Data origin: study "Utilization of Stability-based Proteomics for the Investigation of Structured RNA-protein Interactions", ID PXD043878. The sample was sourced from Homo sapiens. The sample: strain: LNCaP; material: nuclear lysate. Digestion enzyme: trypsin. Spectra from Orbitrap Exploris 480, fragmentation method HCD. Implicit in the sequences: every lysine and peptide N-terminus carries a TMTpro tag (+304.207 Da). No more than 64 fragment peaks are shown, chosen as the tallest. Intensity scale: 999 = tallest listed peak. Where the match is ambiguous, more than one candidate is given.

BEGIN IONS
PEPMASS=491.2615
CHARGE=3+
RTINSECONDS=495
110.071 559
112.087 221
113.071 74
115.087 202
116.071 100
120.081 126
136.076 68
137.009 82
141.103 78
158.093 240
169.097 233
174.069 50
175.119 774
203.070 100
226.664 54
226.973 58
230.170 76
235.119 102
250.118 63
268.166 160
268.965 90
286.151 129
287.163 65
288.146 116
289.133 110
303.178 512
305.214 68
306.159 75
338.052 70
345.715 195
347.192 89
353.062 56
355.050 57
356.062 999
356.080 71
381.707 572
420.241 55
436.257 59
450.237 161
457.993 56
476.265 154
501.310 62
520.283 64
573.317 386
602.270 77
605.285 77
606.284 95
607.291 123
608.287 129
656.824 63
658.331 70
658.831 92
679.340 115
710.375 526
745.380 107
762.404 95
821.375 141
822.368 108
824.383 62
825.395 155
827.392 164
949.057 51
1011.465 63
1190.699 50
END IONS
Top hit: RGEDHPAVMR - near certain, 99%
PTMs: only the fixed ones
Precursor mass error: -4.0 ppm
Share of listed intensity explained: 51%
Bond coverage: 7 of 9
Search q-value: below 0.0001
From protein: HIRA-interacting protein 3 (HIRIP3, Q9BW71)
Location: 419-428
Ion assignments:
* 175.12 = y1
* 381.71 = b4++
* 110.07 = H immonium
* 710.38 = y6
* 573.32 = y5
* 158.09 = y1-NH3
* 169.10 = int. PA
* 112.09 = R-NH3 immonium
* 450.24 = b5++
* 268.17 = int. PAV
* 825.40 = y7
* 476.27 = y4
* 288.15 = y2-H2O
* 289.13 = y2-NH3
* 745.38 = b4-NH3
* 235.12 = int. HP
* 762.40 = b4
* 141.10 = int. PA-CO
* 306.16 = y2
* 305.21 = tag ion
* 287.16 = y5++
* 1011.47 = y9
* 501.31 = b2-NH3